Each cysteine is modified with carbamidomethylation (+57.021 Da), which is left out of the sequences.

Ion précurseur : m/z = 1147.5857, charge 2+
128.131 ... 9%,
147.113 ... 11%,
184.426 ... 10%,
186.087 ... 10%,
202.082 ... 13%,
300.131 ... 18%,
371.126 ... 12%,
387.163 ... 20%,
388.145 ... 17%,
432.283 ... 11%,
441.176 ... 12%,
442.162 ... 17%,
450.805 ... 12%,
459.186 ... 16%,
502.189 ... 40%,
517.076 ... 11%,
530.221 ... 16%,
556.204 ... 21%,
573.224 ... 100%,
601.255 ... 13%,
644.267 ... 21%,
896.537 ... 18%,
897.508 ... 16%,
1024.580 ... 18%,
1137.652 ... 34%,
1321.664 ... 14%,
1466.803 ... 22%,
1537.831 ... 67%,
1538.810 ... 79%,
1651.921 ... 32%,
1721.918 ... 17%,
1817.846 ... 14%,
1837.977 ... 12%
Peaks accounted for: 147.113 -> y1, 186.087 -> b2, 202.082 -> int NS, 300.131 -> b3, 387.163 -> b4, 388.145 -> int ANSD, 432.283 -> y4, 502.189 -> b5, 556.204 -> b6-NH3, 573.224 -> b6, 644.267 -> b7, 896.537 -> y8, 1024.580 -> y9, 1137.652 -> y10, 1466.803 -> y13, 1537.831 -> y14, 1721.918 -> y16
Rank 1: (carb)-AANSDAAIADDVIQHDVLTAIK
Certainty: 90%
Molecular formula: C97H160N28O36
Calculated monoisotopic mass: 2293.1550 Da
Mass error: +0.8 ppm
Explained intensity: 61%
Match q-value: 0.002
Organism: Trichoplusia ni
Precursor neutral mass: 2293.157 Da

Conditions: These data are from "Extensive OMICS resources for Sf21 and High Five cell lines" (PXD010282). The study's record names Spodoptera frugiperda and Trichoplusia ni. The sample: strain: High Five; material: cells; extract: tryptic peptides, high pH reversed-phase prefractionated; method: MaxQuant Andromeda peak list, HCD FTMS. The sample was digested using trypsin. Charge deconvolution was applied to those fragments whose charge was readable.